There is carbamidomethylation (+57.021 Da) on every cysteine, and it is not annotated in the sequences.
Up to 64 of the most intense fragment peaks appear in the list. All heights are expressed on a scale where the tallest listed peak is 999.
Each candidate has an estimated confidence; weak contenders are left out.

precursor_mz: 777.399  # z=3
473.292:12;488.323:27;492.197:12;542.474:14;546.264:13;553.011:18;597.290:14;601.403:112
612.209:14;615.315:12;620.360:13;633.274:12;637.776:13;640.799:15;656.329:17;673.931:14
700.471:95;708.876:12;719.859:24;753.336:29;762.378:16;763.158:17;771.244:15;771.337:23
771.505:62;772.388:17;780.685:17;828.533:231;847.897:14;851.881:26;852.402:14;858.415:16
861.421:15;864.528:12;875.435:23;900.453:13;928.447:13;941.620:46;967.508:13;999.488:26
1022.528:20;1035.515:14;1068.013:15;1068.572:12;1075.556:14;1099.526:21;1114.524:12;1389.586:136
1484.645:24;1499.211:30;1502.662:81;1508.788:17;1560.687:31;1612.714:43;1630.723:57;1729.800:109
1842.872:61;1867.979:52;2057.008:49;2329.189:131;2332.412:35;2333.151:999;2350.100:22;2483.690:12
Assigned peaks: 488.323 (y3), 601.403 (y4), 637.776 (b12^2), 700.471 (y5), 771.337 (b15-18^2), 771.505 (y6), 828.533 (y7), 928.447 (b9), 941.620 (y8), 999.488 (b10), 1114.524 (b11), 1389.586 (b13), 1484.645 (b14-18), 1502.662 (b14), 1612.714 (b16-18), 1630.723 (b16), 1729.800 (b17), 1842.872 (b18), 2057.008 (b19)
Possible sequences:
#1 STVPHAYATADCDLGAVLK(+86.04)VR [probable, 90%]
Modifications: hydroxyisobutyrylation on K19 | Monoisotopic mass: 2329.1736 Da | Intensity explained: 39% | From protein: Pyruvate dehydrogenase protein X component, mitochondrial (Pdhx, Q8BKZ9) | Protein positions: 296-316 | Species: Mus musculus | Order not shown by the fragments: S1-T9, V20-R21

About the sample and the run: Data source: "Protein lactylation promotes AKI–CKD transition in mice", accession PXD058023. The sample analysed here came from Mus musculus. The sample: material: kidney. Proteins were proteolysed with trypsin. The instrument in this experiment was timsTOF Pro. Charge deconvolution was applied to those fragments whose charge was readable.